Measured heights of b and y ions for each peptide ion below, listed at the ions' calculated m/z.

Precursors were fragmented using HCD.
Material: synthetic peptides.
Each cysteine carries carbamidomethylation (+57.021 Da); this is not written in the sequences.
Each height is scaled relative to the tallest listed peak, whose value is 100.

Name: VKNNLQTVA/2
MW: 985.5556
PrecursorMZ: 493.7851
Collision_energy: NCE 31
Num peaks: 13
189.123 59 y2
228.171 22 b2
285.174 4 b5²⁺
290.171 13 y3
342.214 6 b3
349.203 22 b6²⁺
399.727 47 b7²⁺
456.257 12 b4
569.341 29 b5
697.399 45 b6
798.447 100 b7
887.495 10 y8
897.515 5 b8

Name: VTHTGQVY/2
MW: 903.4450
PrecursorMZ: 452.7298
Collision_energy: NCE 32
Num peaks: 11
182.081 100 y1
201.123 2 b2
281.150 11 y2
312.659 7 b6²⁺
338.182 7 b3
362.193 2 b7²⁺
439.230 7 b4
496.251 5 b5
624.310 68 b6
723.378 38 b7
805.384 1 y7

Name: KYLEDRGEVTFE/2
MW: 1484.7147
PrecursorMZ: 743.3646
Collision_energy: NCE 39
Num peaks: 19
148.060 76 y1
292.166 28 b2
295.129 100 y2
396.177 4 y3
405.250 16 b3
496.246 36 b8²⁺
534.292 8 b4
545.780 12 b9²⁺
649.319 8 b5
805.420 12 b6
837.410 44 y7
862.442 4 b7
952.437 44 y8
991.484 80 b8
1081.480 40 y9
1090.553 20 b9
1191.600 16 b10
1194.564 100 y10
1357.627 48 y11

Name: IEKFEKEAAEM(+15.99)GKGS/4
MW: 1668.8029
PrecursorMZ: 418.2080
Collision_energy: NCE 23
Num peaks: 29
106.050 5 y1
163.071 7 y2
243.134 23 b2
248.115 36 y5²⁺
291.166 4 y3
312.637 10 y6²⁺
324.174 1 b5²⁺
325.843 1 b8³⁺
348.188 100 y4
349.522 19 b9³⁺
371.229 2 b3
388.221 2 b6²⁺
392.536 46 b10³⁺
441.548 35 b11³⁺
452.742 4 b7²⁺
476.566 24 y13³⁺
488.261 11 b8²⁺
495.223 62 y5
503.254 3 b13³⁺
512.242 4 y10²⁺
518.297 2 b4
519.580 89 y14³⁺
522.261 8 b14³⁺
523.779 34 b9²⁺
576.764 2 y11²⁺
588.301 51 b10²⁺
624.266 8 y6
647.340 7 b5
650.298 14 y12²⁺